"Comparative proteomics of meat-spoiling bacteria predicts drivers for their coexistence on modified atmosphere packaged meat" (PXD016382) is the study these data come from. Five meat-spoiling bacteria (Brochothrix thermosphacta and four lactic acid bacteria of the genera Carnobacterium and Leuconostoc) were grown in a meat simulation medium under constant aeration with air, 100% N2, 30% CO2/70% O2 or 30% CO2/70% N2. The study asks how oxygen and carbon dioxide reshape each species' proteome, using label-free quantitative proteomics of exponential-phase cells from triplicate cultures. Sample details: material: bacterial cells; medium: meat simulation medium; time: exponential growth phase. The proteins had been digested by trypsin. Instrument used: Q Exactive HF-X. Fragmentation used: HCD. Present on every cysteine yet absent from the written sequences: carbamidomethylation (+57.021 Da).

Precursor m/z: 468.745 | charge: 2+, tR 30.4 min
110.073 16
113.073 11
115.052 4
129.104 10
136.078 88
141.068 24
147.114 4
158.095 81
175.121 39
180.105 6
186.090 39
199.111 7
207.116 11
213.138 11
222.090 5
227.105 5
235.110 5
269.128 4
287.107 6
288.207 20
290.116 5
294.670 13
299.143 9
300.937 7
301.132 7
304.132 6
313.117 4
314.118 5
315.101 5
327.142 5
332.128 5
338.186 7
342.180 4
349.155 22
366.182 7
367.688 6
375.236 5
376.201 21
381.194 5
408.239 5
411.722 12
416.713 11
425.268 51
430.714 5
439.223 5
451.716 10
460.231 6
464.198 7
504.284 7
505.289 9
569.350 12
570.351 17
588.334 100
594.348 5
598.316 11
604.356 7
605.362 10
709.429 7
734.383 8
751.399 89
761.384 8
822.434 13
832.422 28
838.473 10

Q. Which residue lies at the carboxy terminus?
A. That is arginine (R).

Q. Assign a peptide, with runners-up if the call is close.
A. NAYYHLR (confidence 0.99)

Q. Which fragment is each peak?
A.
- 175.121: y1
- 288.207: y2
- 425.268: y3
- 588.334: y4
- 294.670: y4++
- 751.399: y5
- 376.201: y5++
- 822.434: y6
- 411.722: y6++
- 186.090: b2
- 349.155: b3
- 408.239: y3-NH3
- 367.688: y5-NH3++
- 332.128: b3-NH3
- 158.095: a2
- 460.231: prec-NH3++
- 207.116: int(AY-CO)
- 235.110: int(AY)
- 301.132: int(YH)
- 464.198: int(YYH)
- 110.073: imm H
- 136.078: imm Y

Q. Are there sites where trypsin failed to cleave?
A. No site was missed.

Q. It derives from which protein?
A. Fructose-1,6-bisphosphatase class 3 (fbp, A0AAW9K4C8, Carnobacterium maltaromaticum), residues 506 to 512.

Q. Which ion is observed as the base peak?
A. The ion y4 gives the peak at m/z 588.334; it corresponds to the last 4 residues (YHLR), charge 1+.